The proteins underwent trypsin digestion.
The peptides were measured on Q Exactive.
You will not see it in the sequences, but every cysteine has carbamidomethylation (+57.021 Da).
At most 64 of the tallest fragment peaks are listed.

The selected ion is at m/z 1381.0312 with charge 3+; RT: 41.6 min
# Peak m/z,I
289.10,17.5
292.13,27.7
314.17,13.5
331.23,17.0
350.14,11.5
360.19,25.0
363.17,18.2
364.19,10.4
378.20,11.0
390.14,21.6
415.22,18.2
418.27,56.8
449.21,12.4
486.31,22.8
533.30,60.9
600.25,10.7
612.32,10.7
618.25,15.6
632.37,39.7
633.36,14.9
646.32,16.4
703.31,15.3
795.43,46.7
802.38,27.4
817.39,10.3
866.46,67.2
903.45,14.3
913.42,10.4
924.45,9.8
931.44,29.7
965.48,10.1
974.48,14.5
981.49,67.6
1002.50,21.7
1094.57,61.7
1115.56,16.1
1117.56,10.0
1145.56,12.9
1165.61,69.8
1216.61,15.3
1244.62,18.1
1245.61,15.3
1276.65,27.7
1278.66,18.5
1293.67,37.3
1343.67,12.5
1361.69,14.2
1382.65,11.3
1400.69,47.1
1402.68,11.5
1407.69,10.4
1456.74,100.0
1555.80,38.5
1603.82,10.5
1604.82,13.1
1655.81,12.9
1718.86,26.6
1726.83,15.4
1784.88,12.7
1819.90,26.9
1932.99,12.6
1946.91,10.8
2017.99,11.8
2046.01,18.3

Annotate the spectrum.
331.23 y3, 418.27 y4, 533.30 y5, 632.37 y6, 795.43 y7, 866.46 y8, 981.49 y9, 1094.57 y10, 1165.61 y11, 1293.67 y12, 1456.74 y13, 1555.80 y14, 1718.86 y15, 1819.90 y16, 1932.99 y17, 314.17 b3, 415.22 b4, 703.31 b6, 802.38 b7, 1400.69 b12, 1655.81 b15, 1726.83 b16, 1946.91 b18, 2046.01 b19, 1276.65 y12-NH3, 913.42 b8-H2O, 289.10 int CQ, 292.13 int YQ, 350.14 int DAY, 360.19 int YLT-H2O, 363.17 int YQA, 364.19 int TYV, 378.20 int YLT, 390.14 int TCQ, 449.21 int DAYV

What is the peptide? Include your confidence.
* AIETCQVELAERPSAAGYVYLTYVYQALDAYVDSLAK - high, 99%